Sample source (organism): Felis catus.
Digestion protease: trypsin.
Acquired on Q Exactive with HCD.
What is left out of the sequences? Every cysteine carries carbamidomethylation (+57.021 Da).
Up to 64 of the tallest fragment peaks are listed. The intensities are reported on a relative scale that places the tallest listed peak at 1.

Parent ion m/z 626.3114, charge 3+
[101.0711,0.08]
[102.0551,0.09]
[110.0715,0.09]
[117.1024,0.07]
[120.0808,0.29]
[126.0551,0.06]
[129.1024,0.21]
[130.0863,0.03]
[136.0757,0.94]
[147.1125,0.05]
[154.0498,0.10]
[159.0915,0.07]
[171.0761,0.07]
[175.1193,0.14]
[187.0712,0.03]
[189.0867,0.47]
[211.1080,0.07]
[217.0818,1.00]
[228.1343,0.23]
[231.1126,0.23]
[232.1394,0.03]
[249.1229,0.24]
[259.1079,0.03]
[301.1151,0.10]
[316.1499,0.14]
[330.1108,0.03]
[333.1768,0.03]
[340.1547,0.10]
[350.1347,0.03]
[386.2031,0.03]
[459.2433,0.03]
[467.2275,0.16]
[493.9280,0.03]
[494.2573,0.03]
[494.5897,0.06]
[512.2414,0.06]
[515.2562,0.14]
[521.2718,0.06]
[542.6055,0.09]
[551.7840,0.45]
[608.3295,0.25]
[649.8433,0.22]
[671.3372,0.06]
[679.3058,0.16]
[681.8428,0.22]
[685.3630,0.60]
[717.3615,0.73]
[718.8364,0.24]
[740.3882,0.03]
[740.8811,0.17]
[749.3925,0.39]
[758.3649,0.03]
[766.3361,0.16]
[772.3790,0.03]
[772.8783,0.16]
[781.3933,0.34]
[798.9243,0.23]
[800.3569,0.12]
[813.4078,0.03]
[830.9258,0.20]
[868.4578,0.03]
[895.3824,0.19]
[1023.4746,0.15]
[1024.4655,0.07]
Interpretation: SEVQAM[Oxidation]LGQSAEELRGR
Chance of being right: 99%
Mods: oxidation on M6
Calculated monoisotopic mass: 1875.9109 Da
Precursor mass error: +0.8 ppm
Bonds covered: 9 of 16
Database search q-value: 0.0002
Taxon: Felis catus
Neutral mass: 1875.912 Da
Fragment annotation: 101.0711 immonium Q; 102.0551 immonium E; 175.1193 y1; 189.0867 a2; 217.0818 b2; 232.1394 y2; 316.1499 b3; 386.2031 int. LGQS; 459.2433 y8²⁺; 551.7840 y10²⁺; 608.3295 y11²⁺; 649.8433 y12-CH4SO²⁺; 681.8428 y12²⁺; 685.3630 y13-CH4SO²⁺; 717.3615 y13²⁺; 749.3925 y14-CH4SO²⁺; 772.3790 y14-H2O²⁺; 772.8783 y14-NH3²⁺; 781.3933 y14²⁺; 798.9243 y15-CH4SO²⁺; 830.9258 y15²⁺